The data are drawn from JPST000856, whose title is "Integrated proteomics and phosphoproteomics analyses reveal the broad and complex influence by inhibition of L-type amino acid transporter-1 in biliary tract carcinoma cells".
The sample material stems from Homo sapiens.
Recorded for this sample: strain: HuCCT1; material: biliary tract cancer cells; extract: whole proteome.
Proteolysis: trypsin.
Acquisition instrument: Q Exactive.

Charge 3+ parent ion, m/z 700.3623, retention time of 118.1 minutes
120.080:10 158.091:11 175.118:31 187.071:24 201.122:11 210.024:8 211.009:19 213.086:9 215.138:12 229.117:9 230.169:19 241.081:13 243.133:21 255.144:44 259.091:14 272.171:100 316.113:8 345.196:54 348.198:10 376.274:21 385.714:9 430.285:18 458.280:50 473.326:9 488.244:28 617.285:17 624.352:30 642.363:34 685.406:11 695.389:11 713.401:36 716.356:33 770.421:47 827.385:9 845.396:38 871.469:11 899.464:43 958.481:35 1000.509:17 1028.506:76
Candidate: (tmt)-DLPSAGEEILEVESEPR
Estimated confidence: 99%
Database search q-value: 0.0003
Protein match: Translation initiation factor IF-2, mitochondrial (MTIF2, P46199)
Location: 423-439
Protein's organism: Homo sapiens
Precursor neutral mass: 2098.065 Da
Fragment ions: 272.17 y(2); 1028.51 b(8); 345.20 b(1); 458.28 b(2); 770.42 b(6); 255.14 y(2)-NH3; 899.46 b(7); 845.40 y(7); 713.40 b(5); 958.48 y(8); 642.36 b(4); 716.36 y(6); 175.12 y(1); 624.35 b(4)-H2O; 488.24 y(4); 187.07 internal GE; 243.13 internal EI; 230.17 tag ion; 430.29 a(2); 617.29 y(5); 1000.51 a(8); 259.09 internal EE; 241.08 internal EE-H2O; 215.14 internal EI-CO; 685.41 a(5); 695.39 b(5)-H2O; 201.12 internal EV-CO; 871.47 a(7); 158.09 y(1)-NH3; 229.12 internal EV; 827.39 y(7)-H2O; 316.11 internal GEE